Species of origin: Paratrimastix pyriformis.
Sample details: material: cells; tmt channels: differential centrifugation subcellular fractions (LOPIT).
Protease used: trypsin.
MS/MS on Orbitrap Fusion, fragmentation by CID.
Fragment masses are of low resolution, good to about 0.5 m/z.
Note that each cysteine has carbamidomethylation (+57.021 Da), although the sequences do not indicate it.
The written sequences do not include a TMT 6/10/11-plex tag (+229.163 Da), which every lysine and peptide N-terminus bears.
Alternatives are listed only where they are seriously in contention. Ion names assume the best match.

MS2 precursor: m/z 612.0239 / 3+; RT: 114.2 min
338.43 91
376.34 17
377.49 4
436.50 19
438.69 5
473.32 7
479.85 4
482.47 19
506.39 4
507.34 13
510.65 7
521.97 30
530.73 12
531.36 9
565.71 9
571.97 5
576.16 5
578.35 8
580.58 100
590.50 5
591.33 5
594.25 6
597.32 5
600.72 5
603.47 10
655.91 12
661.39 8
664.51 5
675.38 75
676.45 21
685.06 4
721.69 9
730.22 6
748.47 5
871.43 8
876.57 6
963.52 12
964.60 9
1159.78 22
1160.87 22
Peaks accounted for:
ion	m/z
y1 +K	376.34
y2 +M	507.34
y3 +A	578.35
y4 +P	675.38
y4^2	338.43
y6 +PV	871.43
y6^2	436.50
y7^2 +S	479.85
y11^2	721.69
b2 +YL	506.39
b5 +IQE	876.57
b6 +S	963.52
b6^2	482.47
b7^2 +P	530.73
b8 +V	1159.78
b8^2	580.58
b10^2 +PA	664.51
b6-H2O^2	473.32
b7-H2O^2	521.97
y1 iso1	377.49
y4 iso1	676.45
b6 iso1	964.60
What it could be:
1) YLIQESPVPAMK - near certain
Mods: only the fixed ones; Elemental formula: C79[13C]8H142N16[15N]2O22S; Explained intensity: 79%; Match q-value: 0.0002; Protein: Cation channel family protein (PAPYR_841, A0ABQ8UZM6); Organism: Paratrimastix pyriformis; Observed mass: 1833.050 Da; Residues whose order the peaks leave open: I3-E5